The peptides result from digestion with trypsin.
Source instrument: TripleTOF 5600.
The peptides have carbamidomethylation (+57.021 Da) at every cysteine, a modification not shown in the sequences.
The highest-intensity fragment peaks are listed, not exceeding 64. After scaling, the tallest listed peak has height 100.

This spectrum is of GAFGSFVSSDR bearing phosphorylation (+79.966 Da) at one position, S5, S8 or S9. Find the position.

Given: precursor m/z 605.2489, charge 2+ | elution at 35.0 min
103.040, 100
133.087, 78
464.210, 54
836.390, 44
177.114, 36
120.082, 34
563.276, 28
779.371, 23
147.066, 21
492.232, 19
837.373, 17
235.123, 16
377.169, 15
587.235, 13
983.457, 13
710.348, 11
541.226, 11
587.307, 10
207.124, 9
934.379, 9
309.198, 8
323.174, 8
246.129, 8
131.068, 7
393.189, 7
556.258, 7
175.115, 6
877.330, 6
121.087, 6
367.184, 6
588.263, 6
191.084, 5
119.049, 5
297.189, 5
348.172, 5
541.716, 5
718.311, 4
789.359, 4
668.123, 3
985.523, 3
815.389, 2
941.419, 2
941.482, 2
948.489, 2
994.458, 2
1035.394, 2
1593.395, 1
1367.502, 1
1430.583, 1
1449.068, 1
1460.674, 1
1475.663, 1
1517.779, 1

The site turns out to be S5: GAFGS[+79.9663]FVSSDR. Checked against y4 at 464.210, y5 at 563.276 and y6 at 710.348: S5 fits, no fit for S8. y4 at 464.210, y5 at 563.276 and y6 at 710.348: consistent with S5, not with S9.

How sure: almost certain
Marked peaks:
464.210 → y4
563.276 → y5 +V
710.348 → y6 +F
877.330 → y7 +S[+79.9663]
934.379 → y8 +G
541.226 → y9²⁺ +F
1035.394 → b10
779.371 → y7-H3PO4
836.390 → y8-H3PO4
983.457 → y9-H3PO4
492.232 → y9-H3PO4²⁺
556.258 → prec-H3PO4²⁺
120.082 → imm F
121.087 → imm F iso1